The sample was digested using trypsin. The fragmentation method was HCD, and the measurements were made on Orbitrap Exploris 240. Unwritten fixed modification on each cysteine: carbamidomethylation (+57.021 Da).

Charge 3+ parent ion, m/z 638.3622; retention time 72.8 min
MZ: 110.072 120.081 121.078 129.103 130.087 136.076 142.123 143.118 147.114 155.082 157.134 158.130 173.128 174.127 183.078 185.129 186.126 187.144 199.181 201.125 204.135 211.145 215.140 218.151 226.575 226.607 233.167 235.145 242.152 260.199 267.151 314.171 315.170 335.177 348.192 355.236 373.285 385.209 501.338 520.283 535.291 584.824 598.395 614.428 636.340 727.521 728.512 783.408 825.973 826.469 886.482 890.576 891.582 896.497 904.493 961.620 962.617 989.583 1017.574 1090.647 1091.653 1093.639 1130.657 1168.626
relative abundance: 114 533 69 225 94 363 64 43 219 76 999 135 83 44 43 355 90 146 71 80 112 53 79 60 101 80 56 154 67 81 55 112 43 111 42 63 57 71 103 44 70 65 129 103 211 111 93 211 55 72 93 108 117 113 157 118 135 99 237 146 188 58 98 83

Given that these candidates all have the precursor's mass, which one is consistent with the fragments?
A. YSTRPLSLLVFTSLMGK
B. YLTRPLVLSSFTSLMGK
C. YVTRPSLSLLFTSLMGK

Option C.

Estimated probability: 99%
Assigned peaks:
m/z 147.114: y1
m/z 204.135: y2
m/z 335.177: y3
m/z 535.291: y5
m/z 636.340: y6
m/z 783.408: y7
m/z 896.497: y8
m/z 825.973: y15^2
m/z 520.283: b4
m/z 904.493: b8
m/z 1017.574: b9
m/z 1130.657: b10
m/z 129.103: y1-H2O
m/z 130.087: y1-NH3
m/z 186.126: y2-H2O
m/z 886.482: b8-H2O
m/z 235.145: a2
m/z 989.583: a9
m/z 385.209: internal PSLS
m/z 120.081: imm. F
m/z 136.076: imm. Y
m/z 826.469: y15^2 isotope